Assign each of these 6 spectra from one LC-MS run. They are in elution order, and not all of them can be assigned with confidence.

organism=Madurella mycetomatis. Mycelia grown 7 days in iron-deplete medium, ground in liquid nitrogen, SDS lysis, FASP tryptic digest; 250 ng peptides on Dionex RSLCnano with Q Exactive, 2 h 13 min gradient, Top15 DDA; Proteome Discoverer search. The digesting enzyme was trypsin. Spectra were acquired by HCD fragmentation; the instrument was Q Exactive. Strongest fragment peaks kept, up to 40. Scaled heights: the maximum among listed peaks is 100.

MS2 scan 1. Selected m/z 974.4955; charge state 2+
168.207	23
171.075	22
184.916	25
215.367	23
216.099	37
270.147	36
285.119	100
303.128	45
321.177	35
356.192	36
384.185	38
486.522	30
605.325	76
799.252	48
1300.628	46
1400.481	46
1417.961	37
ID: SQSVEVQGNSAAALGNLSSK as its M+1 isotope
Est. probability: 60%
Alternative assignments: n/a
Ions assigned:
168.207	23	?
171.075	22	?
184.916	25	?
215.367	23	?
216.099	37	b2
270.147	36	?
285.119	100	b3-H2O
303.128	45	b3
321.177	35	y3
356.192	36	int. ALGN
384.185	38	b4-H2O
486.522	30	?
605.325	76	y6
799.252	48	?
1300.628	46	y14-NH3
1400.481	46	?
1417.961	37	?

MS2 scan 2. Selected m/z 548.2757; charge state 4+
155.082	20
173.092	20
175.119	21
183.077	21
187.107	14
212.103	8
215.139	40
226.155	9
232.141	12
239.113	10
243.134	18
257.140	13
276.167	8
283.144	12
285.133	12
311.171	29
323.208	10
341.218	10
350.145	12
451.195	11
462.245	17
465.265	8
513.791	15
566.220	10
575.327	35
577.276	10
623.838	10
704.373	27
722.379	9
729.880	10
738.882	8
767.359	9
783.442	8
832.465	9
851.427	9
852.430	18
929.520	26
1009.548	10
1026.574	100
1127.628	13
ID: EAGVLEDPDHTPPKELWTR
Est. probability: 99%
Alternative assignments: n/a
Ions assigned:
155.082	20	?
173.092	20	a2
175.119	21	y1
183.077	21	b2-H2O
187.107	14	?
212.103	8	?
215.139	40	int. LE-CO
226.155	9	int. PK
232.141	12	?
239.113	10	int. HT
243.134	18	int. LE
257.140	13	?
276.167	8	y2
283.144	12	?
285.133	12	?
311.171	29	?
323.208	10	int. PPK
341.218	10	int. AGVL
350.145	12	int. PDH
451.195	11	int. PDHT
462.245	17	y3
465.265	8	y7²⁺
513.791	15	y8²⁺
566.220	10	?
575.327	35	y4
577.276	10	?
623.838	10	y10-H2O²⁺
704.373	27	y5
722.379	9	?
729.880	10	y12-H2O²⁺
738.882	8	y12²⁺
767.359	9	?
783.442	8	?
832.465	9	y6
851.427	9	?
852.430	18	?
929.520	26	y7
1009.548	10	y8-NH3
1026.574	100	y8
1127.628	13	y9

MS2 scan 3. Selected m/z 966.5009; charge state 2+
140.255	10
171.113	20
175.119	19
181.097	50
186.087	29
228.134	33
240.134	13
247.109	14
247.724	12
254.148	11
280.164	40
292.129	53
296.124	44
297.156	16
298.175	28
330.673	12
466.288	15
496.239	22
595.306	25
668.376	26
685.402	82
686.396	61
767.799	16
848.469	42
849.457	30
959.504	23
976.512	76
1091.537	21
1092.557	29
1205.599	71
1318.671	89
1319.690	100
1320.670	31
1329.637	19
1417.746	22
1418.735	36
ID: ISDPTVLNDQYPAQLTR as its M+1 isotope
Est. probability: 99%
Alternative assignments: n/a
Ions assigned:
140.255	10	?
171.113	20	?
175.119	19	y1
181.097	50	?
186.087	29	?
228.134	33	int. LN
240.134	13	?
247.109	14	?
247.724	12	?
254.148	11	?
280.164	40	int. PTV-H2O
292.129	53	int. QY
296.124	44	?
297.156	16	int. PAQ
298.175	28	int. PTV
330.673	12	?
466.288	15	?
496.239	22	b5-H2O
595.306	25	b6-H2O
668.376	26	y6-NH3
685.402	82	y6
686.396	61	?
767.799	16	?
848.469	42	y7
849.457	30	?
959.504	23	y8-NH3
976.512	76	y8
1091.537	21	y9
1092.557	29	?
1205.599	71	y10
1318.671	89	y11
1319.690	100	?
1320.670	31	?
1329.637	19	?
1417.746	22	y12
1418.735	36	?

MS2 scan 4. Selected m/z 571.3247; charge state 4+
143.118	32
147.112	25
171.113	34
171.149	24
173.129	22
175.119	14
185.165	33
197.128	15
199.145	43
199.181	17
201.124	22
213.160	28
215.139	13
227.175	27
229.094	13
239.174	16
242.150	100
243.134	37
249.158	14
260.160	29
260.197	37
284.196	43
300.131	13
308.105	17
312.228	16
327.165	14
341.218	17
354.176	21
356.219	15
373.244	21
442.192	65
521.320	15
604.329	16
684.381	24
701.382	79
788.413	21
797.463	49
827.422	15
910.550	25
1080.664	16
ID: KHLAAYLLLGLGGNASPSAADIK as its M+2 isotope
Est. probability: 90%
Alternative assignments: n/a
Ions assigned:
143.118	32	?
147.112	25	y1
171.113	34	?
171.149	24	?
173.129	22	?
175.119	14	?
185.165	33	?
197.128	15	?
199.145	43	?
199.181	17	?
201.124	22	?
213.160	28	?
215.139	13	?
227.175	27	?
229.094	13	int. GGN
239.174	16	?
242.150	100	?
243.134	37	?
249.158	14	?
260.160	29	?
260.197	37	y2
284.196	43	int. LLG
300.131	13	int. GGNA
308.105	17	?
312.228	16	?
327.165	14	int. PSAA
341.218	17	int. LGLG
354.176	21	?
356.219	15	?
373.244	21	?
442.192	65	int. PSAAD
521.320	15	b5
604.329	16	y6
684.381	24	b6
701.382	79	y7
788.413	21	y8
797.463	49	b7
827.422	15	?
910.550	25	b8
1080.664	16	b10

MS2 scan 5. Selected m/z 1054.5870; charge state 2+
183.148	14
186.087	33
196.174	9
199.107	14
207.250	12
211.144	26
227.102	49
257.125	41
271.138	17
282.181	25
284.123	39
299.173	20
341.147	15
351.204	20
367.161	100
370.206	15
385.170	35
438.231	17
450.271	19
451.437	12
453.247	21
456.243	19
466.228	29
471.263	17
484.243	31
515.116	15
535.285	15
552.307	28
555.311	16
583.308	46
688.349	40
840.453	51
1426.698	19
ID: NAALTVGNVLPLASVPEGTVVS
Est. probability: 90%
Alternative assignments: n/a
Ions assigned:
183.148	14	?
186.087	33	b2
196.174	9	?
199.107	14	?
207.250	12	?
211.144	26	?
227.102	49	?
257.125	41	b3
271.138	17	int. VGN
282.181	25	int. PLA
284.123	39	int. PEG
299.173	20	?
341.147	15	?
351.204	20	?
367.161	100	?
370.206	15	b4
385.170	35	int. PEGT
438.231	17	?
450.271	19	?
451.437	12	?
453.247	21	b5-H2O
456.243	19	?
466.228	29	?
471.263	17	b5
484.243	31	int. PEGTV
515.116	15	?
535.285	15	?
552.307	28	b6-H2O
555.311	16	?
583.308	46	int. PEGTVV
688.349	40	y7
840.453	51	b9
1426.698	19	?

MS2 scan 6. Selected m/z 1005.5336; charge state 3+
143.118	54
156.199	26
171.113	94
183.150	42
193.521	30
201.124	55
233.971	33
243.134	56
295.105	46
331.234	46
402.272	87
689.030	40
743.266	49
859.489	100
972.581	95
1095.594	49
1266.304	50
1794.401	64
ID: VANGSGSEQDIAEAKIELEVLESLQAALK as its M+2 isotope
Est. probability: 55%
Alternative assignments: n/a
Ions assigned:
143.118	54	a2
156.199	26	?
171.113	94	b2
183.150	42	?
193.521	30	?
201.124	55	int. SL
233.971	33	?
243.134	56	int. IE
295.105	46	?
331.234	46	y3
402.272	87	y4
689.030	40	?
743.266	49	?
859.489	100	y8
972.581	95	y9
1095.594	49	?
1266.304	50	?
1794.401	64	?